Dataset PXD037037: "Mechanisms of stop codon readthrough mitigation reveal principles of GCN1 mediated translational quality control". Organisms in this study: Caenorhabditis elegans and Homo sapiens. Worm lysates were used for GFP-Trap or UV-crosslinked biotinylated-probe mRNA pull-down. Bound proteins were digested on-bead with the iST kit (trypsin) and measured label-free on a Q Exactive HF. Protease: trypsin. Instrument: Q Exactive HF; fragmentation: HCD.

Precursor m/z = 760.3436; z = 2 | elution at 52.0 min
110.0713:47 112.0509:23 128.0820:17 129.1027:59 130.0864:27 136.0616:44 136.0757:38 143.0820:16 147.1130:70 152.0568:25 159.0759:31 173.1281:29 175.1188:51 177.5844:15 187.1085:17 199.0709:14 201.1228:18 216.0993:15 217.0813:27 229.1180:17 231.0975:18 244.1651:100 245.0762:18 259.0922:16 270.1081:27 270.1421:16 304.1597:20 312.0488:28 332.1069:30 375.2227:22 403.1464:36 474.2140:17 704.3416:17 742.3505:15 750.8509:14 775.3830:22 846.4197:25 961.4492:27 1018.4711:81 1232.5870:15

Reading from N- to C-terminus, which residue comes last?
K, lysine.

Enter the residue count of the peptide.
The peptide has 15 residues.

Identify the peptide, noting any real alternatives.
ASEDVGDAAEAEEVK (99%)

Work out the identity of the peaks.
{"1018.4711": "y10", "147.1130": "y1", "129.1027": "y1-H2O", "403.1464": "b4", "159.0759": "b2", "332.1069": "SED internal", "130.0864": "y1-NH3", "270.1081": "b3-H2O", "961.4492": "y9", "846.4197": "y8", "775.3830": "y7", "375.2227": "y3", "704.3416": "y6"}

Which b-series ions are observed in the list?
b2 and b4.

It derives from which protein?
Aminotran_5 domain-containing protein (CELE_Y71H2B.5, Q9N4F1, Caenorhabditis elegans), residues 654 to 668.

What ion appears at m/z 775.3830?
m/z 775.3830 corresponds to y7, i.e. the last 7 residues (AEAEEVK), charge 1+.